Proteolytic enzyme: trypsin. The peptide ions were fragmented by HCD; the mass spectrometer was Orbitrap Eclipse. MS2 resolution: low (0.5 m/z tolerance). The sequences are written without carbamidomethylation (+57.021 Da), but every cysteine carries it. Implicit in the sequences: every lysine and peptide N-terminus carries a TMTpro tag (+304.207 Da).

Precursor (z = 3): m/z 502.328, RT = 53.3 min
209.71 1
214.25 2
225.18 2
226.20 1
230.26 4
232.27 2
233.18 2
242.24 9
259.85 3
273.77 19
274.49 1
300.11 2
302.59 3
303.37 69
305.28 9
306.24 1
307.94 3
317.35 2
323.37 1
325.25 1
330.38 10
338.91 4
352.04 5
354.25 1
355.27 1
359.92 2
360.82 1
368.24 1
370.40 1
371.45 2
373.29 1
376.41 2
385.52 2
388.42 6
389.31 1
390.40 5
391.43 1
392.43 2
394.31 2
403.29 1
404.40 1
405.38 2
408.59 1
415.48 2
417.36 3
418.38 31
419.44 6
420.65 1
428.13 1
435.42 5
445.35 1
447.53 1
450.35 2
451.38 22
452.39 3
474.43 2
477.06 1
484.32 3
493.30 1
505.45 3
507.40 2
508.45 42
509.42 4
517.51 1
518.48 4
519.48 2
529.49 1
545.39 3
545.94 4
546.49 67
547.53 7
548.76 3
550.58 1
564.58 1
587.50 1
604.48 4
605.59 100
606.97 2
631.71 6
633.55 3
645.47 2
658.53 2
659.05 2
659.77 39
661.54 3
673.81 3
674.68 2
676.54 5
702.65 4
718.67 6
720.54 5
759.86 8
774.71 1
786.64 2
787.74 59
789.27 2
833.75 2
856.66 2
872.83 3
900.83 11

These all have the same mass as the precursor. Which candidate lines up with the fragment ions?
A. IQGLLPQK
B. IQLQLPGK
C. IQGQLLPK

B fits best. Matched b and y ions by option: 7 for A, 12 for B and 8 for C.

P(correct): 99%
Peak identities: [(451.38, "y1"), (508.45, "y2"), (605.59, "y3"), (303.37, "y3++"), (718.67, "y4"), (359.92, "y4++"), (418.38, "b1"), (546.49, "b2"), (273.77, "b2++"), (659.77, "b3"), (330.38, "b3++"), (787.74, "b4"), (900.83, "b5"), (390.40, "a1"), (518.48, "a2"), (419.44, "b1 13C"), (452.39, "y1 13C"), (509.42, "y2 13C"), (547.53, "b2 13C")]